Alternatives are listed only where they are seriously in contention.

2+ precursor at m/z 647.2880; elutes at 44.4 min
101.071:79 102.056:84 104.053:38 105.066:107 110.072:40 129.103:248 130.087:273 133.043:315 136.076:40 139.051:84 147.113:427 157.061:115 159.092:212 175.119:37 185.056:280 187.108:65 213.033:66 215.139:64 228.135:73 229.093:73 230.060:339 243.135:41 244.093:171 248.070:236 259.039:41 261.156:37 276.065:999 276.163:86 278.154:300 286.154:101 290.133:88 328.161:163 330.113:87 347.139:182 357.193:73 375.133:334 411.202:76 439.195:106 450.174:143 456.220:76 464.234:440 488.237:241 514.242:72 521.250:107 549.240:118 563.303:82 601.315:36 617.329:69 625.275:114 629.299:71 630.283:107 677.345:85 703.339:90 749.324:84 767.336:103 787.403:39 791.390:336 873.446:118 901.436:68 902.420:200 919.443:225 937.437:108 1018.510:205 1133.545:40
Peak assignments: y_1 at 147.11, y_2 at 278.15, y_3 at 464.23, y_4 at 563.30, y_5 at 677.35, y_6 at 791.39, y_7 at 919.44, y_8 at 1018.51, y_9 at 1133.55, b_2 at 276.07, b_3 at 375.13, y_1-H2O at 129.10, y_1-NH3 at 130.09, y_7-NH3 at 902.42, a_1 at 133.04, a_2 at 248.07, a_3 at 347.14, int. VQ at 228.14, int. NN at 229.09, int. VW at 286.15, int. NNV at 328.16, int. VQNN at 456.22, int. NNVW at 514.24, imm(Q) at 101.07, imm(M) at 104.05, imm(W) at 159.09
Call: C(+57.02)DVQNNVWMK
Certainty: 99%
Other candidates: none close
Mods: carbamidomethylation on C1
Elemental formula: C54H84N16O17S2
Monoisotopic mass: 1292.5642 Da
Explained intensity: 61%
Bonds covered: 9 of 9
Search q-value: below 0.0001
Species: Drosophila melanogaster
Observed mass: 1292.561 Da
Stretches of unproven order: none

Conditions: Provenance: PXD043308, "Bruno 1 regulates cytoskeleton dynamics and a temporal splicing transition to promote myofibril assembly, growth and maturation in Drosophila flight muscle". This one is from Drosophila melanogaster. Sample details: material: flight muscle. Digestion protease: trypsin. The spectra come from Q Exactive HF, and fragmentation was by HCD.